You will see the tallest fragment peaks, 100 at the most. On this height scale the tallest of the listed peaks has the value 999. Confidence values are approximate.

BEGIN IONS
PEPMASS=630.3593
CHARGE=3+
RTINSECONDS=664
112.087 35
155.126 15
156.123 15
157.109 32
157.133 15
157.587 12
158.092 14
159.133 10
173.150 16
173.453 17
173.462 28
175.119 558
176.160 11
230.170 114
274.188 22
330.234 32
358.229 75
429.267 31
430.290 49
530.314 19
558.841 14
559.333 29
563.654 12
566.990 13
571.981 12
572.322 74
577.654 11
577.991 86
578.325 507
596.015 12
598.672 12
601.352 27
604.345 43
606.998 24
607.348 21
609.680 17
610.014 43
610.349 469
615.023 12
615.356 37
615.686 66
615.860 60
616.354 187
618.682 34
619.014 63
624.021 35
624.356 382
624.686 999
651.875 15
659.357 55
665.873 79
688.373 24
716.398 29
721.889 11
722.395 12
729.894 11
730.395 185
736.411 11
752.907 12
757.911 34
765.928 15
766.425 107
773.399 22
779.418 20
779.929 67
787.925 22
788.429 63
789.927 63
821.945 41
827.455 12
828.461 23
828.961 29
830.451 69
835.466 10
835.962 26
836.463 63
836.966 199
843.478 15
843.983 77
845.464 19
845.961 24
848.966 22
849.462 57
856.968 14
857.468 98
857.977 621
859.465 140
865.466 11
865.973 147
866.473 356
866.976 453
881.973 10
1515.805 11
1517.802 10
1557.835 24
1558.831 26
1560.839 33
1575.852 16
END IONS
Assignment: [+229.1629]-QATENAK[+229.1629]EEVRR (prob. 0.99)
Mods: a TMT 6/10/11-plex tag on the N-terminus and a TMT 6/10/11-plex tag on K7; Molecular formula: C73[13C]8H139N23[15N]2O26; Calculated mass: 1888.0532 Da; Error: +1.5 ppm; Bonds covered: 10 of 11; Source protein: Elongation factor 1-gamma (EEF1G, P26641); Position in protein: 126-137; Observed mass: 1888.056 Da
Annotation: 624.686 -> precursor-NH3^3; 857.977 -> b11^2; 175.119 -> y1; 624.356 -> precursor-H2O^3; 616.354 -> int(K[+229.1629]EE); 730.395 -> b9^2; 230.170 -> whole tag; 766.425 -> y11^2; 665.873 -> b8^2; 358.229 -> b1; 779.929 -> b10^2; 615.860 -> y8^2; 849.462 -> b11-NH3^2; 659.357 -> b4; 430.290 -> y3; 112.087 -> imm(R-NH3); 757.911 -> y11-NH3^2; 157.109 -> y1-H2O; 330.234 -> a1; 429.267 -> b2; 559.333 -> y4; 601.352 -> b7^2; 688.373 -> y5; 773.399 -> b5; 848.966 -> b11-H2O^2; 607.348 -> y8-NH3^2; 530.314 -> b3; 558.841 -> y7^2; 158.092 -> y1-NH3; 722.395 -> y10-NH3^2

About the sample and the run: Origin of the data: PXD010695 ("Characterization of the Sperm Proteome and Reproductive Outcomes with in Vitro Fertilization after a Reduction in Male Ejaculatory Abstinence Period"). The material is from Homo sapiens. The sample: material: sperm from semen; clinical group: normal. Digestion: trypsin. Instrument used: Orbitrap Fusion. Fragmentation used: HCD.